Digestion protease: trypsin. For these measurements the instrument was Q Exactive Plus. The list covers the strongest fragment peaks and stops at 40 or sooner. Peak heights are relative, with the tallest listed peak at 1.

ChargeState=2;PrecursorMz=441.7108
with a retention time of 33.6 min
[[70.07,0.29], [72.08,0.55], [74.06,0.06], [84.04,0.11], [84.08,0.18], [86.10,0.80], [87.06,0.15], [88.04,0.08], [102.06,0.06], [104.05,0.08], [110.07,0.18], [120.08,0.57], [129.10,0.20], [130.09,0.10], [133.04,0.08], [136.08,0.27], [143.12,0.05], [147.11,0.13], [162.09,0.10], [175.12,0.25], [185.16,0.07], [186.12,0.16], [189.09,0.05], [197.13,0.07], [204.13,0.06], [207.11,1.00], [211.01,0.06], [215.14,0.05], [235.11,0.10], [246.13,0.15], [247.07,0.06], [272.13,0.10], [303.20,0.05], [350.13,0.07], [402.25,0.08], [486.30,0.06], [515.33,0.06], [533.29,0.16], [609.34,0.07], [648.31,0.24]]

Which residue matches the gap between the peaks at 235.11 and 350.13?
Gap 115.02: aspartate (D), residue mass 115.03.

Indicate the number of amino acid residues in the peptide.
Residue count: 7.

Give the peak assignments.
| m/z | ion |
|---|---|
| 86.10 | imm. L/I |
| 87.06 | imm. N |
| 88.04 | imm. D |
| 104.05 | imm. M |
| 120.08 | imm. F |
| 175.12 | y1 |
| 207.11 | a2 |
| 235.11 | b2 |
| 247.07 | internal DM |
| 272.13 | y2-NH3 |
| 350.13 | b3 |
| 402.25 | y3 |
| 533.29 | y4 |
| 648.31 | y5 |

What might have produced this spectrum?
SFDMINR
ID confidence: near certain, 98%
Could also be: none

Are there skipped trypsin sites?
No missed sites.